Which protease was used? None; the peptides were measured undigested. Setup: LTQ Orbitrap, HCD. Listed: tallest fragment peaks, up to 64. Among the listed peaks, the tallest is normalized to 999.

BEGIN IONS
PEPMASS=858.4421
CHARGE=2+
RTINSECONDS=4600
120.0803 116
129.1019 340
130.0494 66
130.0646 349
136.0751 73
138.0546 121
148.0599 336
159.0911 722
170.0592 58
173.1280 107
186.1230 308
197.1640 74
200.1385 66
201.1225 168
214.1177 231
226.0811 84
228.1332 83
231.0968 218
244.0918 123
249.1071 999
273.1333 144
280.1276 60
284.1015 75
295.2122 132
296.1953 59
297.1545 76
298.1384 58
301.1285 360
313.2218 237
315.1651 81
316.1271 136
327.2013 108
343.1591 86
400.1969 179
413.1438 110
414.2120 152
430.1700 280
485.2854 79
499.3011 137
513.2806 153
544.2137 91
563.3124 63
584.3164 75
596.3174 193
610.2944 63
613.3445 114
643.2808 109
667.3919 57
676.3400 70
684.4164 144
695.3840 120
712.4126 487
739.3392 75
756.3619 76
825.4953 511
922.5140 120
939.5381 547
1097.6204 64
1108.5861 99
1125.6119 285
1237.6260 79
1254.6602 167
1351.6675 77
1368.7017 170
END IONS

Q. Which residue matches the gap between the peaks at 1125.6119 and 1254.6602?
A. Gap 129.0483: glutamate (E), residue mass 129.0426.

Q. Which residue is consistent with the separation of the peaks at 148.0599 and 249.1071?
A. The residue mass of threonine (T) is 101.0477, which matches the gap of 101.0472.

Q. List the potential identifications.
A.
1. KAIWNVINWENVTE	high

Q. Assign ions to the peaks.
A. 148.0599 y1, 249.1071 y2, 200.1385 b2, 313.2218 b3, 499.3011 b4, 613.3445 b5, 712.4126 b6, 825.4953 b7, 939.5381 b8, 1125.6119 b9, 563.3124 b9++, 1254.6602 b10, 1368.7017 b11, 130.0494 y1-H2O, 231.0968 y2-H2O, 295.2122 b3-H2O, 296.1953 b3-NH3, 596.3174 b5-NH3, 695.3840 b6-NH3, 922.5140 b8-NH3, 1108.5861 b9-NH3, 1237.6260 b10-NH3, 1351.6675 b11-NH3, 676.3400 b11-NH3++, 684.4164 a6, 1097.6204 a9, 173.1280 int VT-CO, 186.1230 int NV-CO, 201.1225 int VT, 214.1177 int NV, 226.0811 int EN-H2O, 228.1332 int IN, 244.0918 int EN, 273.1333 int WN-CO, 297.1545 int NVT-H2O, 301.1285 int WN, 315.1651 int NVT, 316.1271 int WE, 327.2013 int NVI, 343.1591 int ENV, 400.1969 int WNV, 414.2120 int IWN, 430.1700 int NWE, 513.2806 int IWNV, 544.2137 int NWEN, 159.0911 immonium W

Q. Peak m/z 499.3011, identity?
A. The peak at m/z 499.3011 belongs to b4, i.e. the first 4 residues (KAIW), charge 1+.

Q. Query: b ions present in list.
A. b2, b3, b4, b5, b6, b7, b8, b9, b10 and b11.